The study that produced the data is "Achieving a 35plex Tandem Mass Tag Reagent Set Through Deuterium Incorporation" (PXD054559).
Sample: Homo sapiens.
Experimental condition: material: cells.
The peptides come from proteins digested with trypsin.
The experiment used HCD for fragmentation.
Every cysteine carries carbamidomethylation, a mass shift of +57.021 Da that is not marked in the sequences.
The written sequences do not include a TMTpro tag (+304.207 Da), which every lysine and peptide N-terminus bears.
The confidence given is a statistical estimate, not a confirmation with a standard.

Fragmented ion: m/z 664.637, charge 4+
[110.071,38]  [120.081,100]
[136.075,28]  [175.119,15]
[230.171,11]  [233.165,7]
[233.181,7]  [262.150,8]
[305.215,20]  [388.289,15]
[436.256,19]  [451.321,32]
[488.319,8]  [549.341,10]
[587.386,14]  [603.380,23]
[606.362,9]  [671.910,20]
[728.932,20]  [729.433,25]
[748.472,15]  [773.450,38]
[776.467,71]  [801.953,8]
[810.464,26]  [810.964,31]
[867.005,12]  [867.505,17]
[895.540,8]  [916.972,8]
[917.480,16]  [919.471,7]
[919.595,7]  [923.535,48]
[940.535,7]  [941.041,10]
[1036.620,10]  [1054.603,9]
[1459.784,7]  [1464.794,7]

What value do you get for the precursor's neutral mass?
A neutral mass of 2654.519 Da follows from (m/z − 1.00728) × 4.

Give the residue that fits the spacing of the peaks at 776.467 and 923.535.
The spacing of 147.068 matches phenylalanine (F), whose residue mass is 147.068.

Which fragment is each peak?
175.119 -> y1, 262.150 -> y2, 488.319 -> y4, 587.386 -> y5, 773.450 -> y7, 603.380 -> y8^2, 671.910 -> y9^2, 728.932 -> y10^2, 810.464 -> y11^2, 867.005 -> y12^2, 940.535 -> y13^2, 436.256 -> b1, 549.341 -> b2, 606.362 -> b3, 776.467 -> b5, 923.535 -> b6, 1036.620 -> b7, 801.953 -> y11-NH3^2, 748.472 -> a5, 895.540 -> a6, 110.071 -> Imm-H, 120.081 -> Imm-F, 136.075 -> Imm-Y, 305.215 -> intact tag, 729.433 -> y10^2+i, 810.964 -> y11^2+i, 867.505 -> y12^2+i, 941.041 -> y13^2+i

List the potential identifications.
MIGGLFIYNHKGEVLISR - secure

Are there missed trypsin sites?
Missed cleavages: 1; C-terminal to K11.